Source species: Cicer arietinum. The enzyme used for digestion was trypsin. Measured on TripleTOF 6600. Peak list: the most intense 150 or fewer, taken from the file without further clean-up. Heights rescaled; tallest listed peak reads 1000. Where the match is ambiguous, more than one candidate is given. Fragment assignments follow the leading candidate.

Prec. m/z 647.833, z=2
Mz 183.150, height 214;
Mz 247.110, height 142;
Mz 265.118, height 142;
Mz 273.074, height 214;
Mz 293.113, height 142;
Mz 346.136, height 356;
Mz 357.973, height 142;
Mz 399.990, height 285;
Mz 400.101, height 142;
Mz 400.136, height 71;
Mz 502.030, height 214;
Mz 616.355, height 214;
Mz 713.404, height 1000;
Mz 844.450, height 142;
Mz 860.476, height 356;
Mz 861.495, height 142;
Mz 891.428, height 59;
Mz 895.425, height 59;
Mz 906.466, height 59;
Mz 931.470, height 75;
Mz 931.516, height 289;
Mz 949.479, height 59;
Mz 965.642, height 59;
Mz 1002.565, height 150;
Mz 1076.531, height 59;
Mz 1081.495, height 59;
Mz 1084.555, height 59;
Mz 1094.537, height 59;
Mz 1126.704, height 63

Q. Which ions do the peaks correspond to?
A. 616.36 is y(5); 713.40 is y(6) +P; 860.48 is y(7) +F; 931.52 is y(8) +A; 293.11 is b(2) +EY; 346.14 is b(3)-18; 265.12 is a(2)

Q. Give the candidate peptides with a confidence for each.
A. EYAAFPAAWLR
Confidence: high

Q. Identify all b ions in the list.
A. b2.

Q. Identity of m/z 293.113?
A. m/z: 293.113 | Ion: b(2) | Description: the first 2 residues (EY), charge 1+

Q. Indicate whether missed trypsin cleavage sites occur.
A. It has none.

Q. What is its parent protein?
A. Glycine cleavage system P protein (LOC101506313, A0A1S3E6U3), residues 1009 to 1019 (shared; other genes: 1).